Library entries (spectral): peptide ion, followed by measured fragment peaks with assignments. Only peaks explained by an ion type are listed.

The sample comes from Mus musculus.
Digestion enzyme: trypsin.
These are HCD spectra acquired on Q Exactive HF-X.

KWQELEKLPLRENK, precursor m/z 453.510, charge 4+
129.102	100	y1-H2O+
130.086	21	y1-NH3+
147.113	31	y1+
159.092	28	imm(W)
261.157	8	y2+
378.722	21	y6++
449.254	15	precursor-NH3++++
555.251	13	b4-NH3+
561.648	8	y13+++
572.286	11	b4+
740.421	8	y12-NH3++
756.436	51	y6+
814.406	5	b6+
869.518	11	y7+
Est. probability: 99%

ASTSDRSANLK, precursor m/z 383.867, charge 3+
84.082	71	imm(K-NH3)
86.097	62	imm(L/I)
87.056	8	imm(N)
129.103	100	y1-H2O+
130.087	55	y1-NH3+
131.082	64	a2+
147.113	81	y1+
159.077	43	b2+
242.186	5	y2-H2O+
260.197	18	y2+
344.709	9	y6++
445.738	25	y8++
487.256	5	y9-H2O++
496.262	63	y9++
539.779	61	y10++
705.315	4	b7+
890.464	7	y8+
Est. probability: 99%

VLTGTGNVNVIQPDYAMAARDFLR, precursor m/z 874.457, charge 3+
185.165	67	a2+
186.125	7	internal NV-CO
187.144	7	internal LT-CO
213.160	41	b2+
214.119	12	internal NV
215.139	16	internal LT
216.098	13	internal GTG
327.202	7	internal NVI
435.271	27	y3+
607.311	24	y10++
626.321	8	b7-NH3+
643.342	9	b7+
713.351	45	y12++
777.378	32	y13++
833.921	66	y14++
883.459	33	y15++
940.477	100	y16++
990.011	38	y17++
1047.031	16	y18++
1075.549	41	y19++
1205.113	47	y22++
1213.600	14	y10+
Est. probability: 99%